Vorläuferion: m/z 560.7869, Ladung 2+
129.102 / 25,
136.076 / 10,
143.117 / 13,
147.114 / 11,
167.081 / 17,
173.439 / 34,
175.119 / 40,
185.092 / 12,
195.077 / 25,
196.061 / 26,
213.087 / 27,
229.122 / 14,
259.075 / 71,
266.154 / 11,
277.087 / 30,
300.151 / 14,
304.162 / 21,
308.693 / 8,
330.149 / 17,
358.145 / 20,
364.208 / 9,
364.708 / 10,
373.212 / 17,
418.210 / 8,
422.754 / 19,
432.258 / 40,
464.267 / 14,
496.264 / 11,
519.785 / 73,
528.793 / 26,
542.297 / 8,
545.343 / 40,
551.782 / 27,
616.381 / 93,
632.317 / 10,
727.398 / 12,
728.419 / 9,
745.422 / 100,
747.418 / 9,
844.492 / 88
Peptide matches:
- EM(ox)VEALKER: high
Formula: C46H81N13O17S; Calculated mass: 1119.5594 Da; Intensity explained: 66%; Cleavages seen: 8 of 8; From protein: cysteine-S-conjugate beta-lyase (hly, D5RAN2); Organism: Fusobacterium nucleatum
Annotated peaks:
y1: 175.119
b2-CH4SO: 213.087
b2-H2O: 259.075
b2: 277.087
y2: 304.162
y5++: 308.693
b3-H2O: 358.145
y6-H2O++: 364.208
y6++: 373.212
y7++: 422.754
y3: 432.258
y8-CH4SO++: 464.267
y8++: 496.264
prec-CH4SO++: 528.793
y4: 545.343
prec-H2O++: 551.782
y5: 616.381
y6: 745.422
y7: 844.492

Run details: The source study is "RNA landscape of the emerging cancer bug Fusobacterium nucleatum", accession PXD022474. Species of origin: Fusobacterium nucleatum subsp. nucleatum ATCC 23726. Proteins alkylated, acetone precipitated and trypsin digested; peptides desalted and analysed by nano LC-MS/MS on an Orbitrap Fusion with PicoView ion source. Recorded for this sample: strain: ATCC 23726. Cleaved with trypsin. Instrument = Orbitrap Fusion; fragmentation = HCD.